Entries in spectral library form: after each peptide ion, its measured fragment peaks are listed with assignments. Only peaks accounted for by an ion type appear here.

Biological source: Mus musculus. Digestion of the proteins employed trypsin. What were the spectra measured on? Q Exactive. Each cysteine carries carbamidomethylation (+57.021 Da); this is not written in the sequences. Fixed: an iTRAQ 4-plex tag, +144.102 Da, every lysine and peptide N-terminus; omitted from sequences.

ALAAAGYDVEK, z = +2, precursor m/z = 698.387
136.076	163	imm Y
145.109	516	intact tag
187.108	39	internal DV-CO
188.150	310	a(1)
215.103	38	internal DV
216.146	684	b(1)
256.165	54	internal LAA
271.141	35	internal AAAG
279.097	43	internal YD
291.214	999	y(1)
301.235	141	a(2)
327.202	45	internal LAAA
329.230	528	b(2)
336.118	105	internal GYD
372.272	166	a(3)
400.267	946	b(3)
402.246	196	y(2)-H2O
407.155	54	internal AGYD
420.257	560	y(2)
443.310	45	a(4)
471.304	660	b(4)
514.346	38	a(5)
519.325	704	y(3)
542.340	223	b(5)
599.365	164	b(6)
634.353	217	y(4)
797.418	153	y(5)
854.436	417	y(6)
877.453	132	b(8)
925.473	337	y(7)
978.497	38	y(8)-H2O
996.513	361	y(8)
1067.546	247	y(9)
1180.635	151	y(10)
How sure: 0.99

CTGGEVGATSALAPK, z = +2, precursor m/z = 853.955
129.066	13	internal GA
145.109	216	intact tag
277.145	107	a(1)
291.214	551	y(1)
305.139	135	b(1)
370.257	27	y(2)-H2O
388.267	999	y(2)
406.187	38	b(2)
441.292	20	y(3)-H2O
459.304	155	y(3)
463.208	57	b(3)
520.230	122	b(4)
621.279	113	a(5)
649.274	436	b(5)
720.344	49	a(6)
730.329	21	b(6)-H2O
730.459	24	y(6)
748.342	182	b(6)
805.365	196	b(7)
876.401	123	b(8)
959.441	27	b(9)-H2O
977.450	40	b(9)
1046.467	60	b(10)-H2O
1064.480	31	b(10)
1117.505	62	b(11)-H2O
1135.520	51	b(11)
1248.598	53	b(12)
How sure: 0.99

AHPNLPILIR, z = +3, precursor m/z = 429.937
110.071	265	imm H
145.108	117	intact tag
158.093	99	y(1)-NH3
175.119	595	y(1)
177.106	45	b(2)++
183.149	349	internal LP-CO
184.108	153	internal PN-CO
188.151	49	a(1)
199.181	158	internal IL-CO
211.144	341	internal LP
212.103	497	internal PN
216.146	154	b(1)
225.633	38	b(3)++
227.176	123	internal IL
271.176	172	y(2)-NH3
282.654	511	b(4)++
288.203	135	y(2)
306.216	57	y(5)++
324.228	248	internal LPI
325.187	37	internal PNL
325.211	147	a(2)
339.196	40	b(5)++
349.162	45	internal HPN
353.206	553	b(2)
384.261	116	y(3)-NH3
401.286	323	y(3)
437.312	39	internal LPIL
514.372	350	y(4)
536.308	26	a(4)
564.300	192	b(4)
594.397	77	y(5)-NH3
611.424	999	y(5)
649.392	33	a(5)
677.383	31	b(5)
724.509	90	y(6)
838.551	77	y(7)
How sure: 0.99